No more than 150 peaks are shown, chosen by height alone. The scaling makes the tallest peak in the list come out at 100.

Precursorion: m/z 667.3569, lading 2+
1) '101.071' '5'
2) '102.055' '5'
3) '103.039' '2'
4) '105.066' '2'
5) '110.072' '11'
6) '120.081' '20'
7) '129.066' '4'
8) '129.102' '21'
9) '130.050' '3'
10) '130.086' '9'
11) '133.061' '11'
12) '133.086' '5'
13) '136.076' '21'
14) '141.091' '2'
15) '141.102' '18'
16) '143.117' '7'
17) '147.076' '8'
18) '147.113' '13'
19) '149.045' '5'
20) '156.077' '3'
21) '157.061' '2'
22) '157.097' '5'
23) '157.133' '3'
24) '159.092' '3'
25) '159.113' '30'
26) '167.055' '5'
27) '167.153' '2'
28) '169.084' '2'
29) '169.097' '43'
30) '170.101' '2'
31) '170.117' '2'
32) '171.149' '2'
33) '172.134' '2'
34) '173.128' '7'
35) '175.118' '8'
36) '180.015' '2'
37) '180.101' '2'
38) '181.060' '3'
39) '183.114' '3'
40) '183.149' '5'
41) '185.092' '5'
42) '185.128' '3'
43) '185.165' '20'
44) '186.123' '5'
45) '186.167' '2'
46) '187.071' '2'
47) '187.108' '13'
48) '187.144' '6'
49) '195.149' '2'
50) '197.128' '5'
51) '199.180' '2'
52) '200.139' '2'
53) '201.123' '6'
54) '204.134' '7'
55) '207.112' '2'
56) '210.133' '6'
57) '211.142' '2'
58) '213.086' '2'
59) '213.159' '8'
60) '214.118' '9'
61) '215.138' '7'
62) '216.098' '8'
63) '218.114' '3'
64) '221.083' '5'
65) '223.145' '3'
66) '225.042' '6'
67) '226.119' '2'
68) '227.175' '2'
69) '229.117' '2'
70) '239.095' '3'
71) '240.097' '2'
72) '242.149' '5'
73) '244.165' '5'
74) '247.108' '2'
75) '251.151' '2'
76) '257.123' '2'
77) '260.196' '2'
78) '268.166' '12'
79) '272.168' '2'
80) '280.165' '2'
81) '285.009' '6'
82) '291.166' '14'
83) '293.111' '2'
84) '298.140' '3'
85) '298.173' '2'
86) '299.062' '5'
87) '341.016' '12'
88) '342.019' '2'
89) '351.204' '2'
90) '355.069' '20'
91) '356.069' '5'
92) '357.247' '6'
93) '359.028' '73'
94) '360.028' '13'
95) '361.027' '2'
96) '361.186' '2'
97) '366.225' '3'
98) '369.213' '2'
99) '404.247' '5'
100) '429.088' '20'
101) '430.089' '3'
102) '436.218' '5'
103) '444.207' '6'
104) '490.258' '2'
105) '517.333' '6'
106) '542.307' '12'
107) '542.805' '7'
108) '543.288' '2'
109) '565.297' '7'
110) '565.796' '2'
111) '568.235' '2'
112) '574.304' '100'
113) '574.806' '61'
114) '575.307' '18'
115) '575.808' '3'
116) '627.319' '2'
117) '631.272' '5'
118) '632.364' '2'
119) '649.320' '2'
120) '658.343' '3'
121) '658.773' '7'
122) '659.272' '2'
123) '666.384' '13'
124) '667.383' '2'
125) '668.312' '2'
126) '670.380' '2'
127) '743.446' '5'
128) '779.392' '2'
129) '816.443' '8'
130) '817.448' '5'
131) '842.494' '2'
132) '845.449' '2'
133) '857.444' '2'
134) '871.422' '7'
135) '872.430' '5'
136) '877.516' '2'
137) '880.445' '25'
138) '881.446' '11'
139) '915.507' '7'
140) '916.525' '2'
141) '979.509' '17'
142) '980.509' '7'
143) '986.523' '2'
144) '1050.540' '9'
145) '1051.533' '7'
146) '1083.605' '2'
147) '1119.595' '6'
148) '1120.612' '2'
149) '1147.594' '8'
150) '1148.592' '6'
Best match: SVPAVTM[+15.9949]DLLSGK
Certainty: near certain, 99%
PTMs: oxidation on M7; Monoisotopic mass: 1332.6959 Da; Matched intensity: 46%; Bonds covered: 11 of 12
Fragment annotation:
147.113 y1
204.134 y2
291.166 y3
404.247 y4
517.333 y5
632.364 y6
779.392 y7
880.445 y8
979.509 y9
490.258 y9(2+)
1050.540 y10
1147.594 y11
574.304 y11(2+)
187.108 b2
129.102 y1-18
130.086 y1-17
186.123 y2-18
816.443 y8-64
915.507 y9-64
1083.605 y11-64
542.307 y11-64(2+)
565.297 y11-18(2+)
169.097 b2-18
159.113 a2
658.343 precursor-18(2+)
268.166 internal-VPA
369.213 internal-PAVT
631.272 internal-PAVTM[+15.9949]D
170.101 b2-18+i
542.805 y11-64(2+)+i
565.796 y11-18(2+)+i
574.806 y11(2+)+i
575.307 y11(2+)+2i
575.808 y11(2+)+3i
817.448 y8-64+i
881.446 y8+i
980.509 y9+i
1148.592 y11+i

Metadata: This one is from Homo sapiens. Sample conditions: extract: multidrug inhibitor bead kinase enrichment; method: 2 m monolithic silica-C18 column, Q Exactive. Peptide fragmentation: HCD.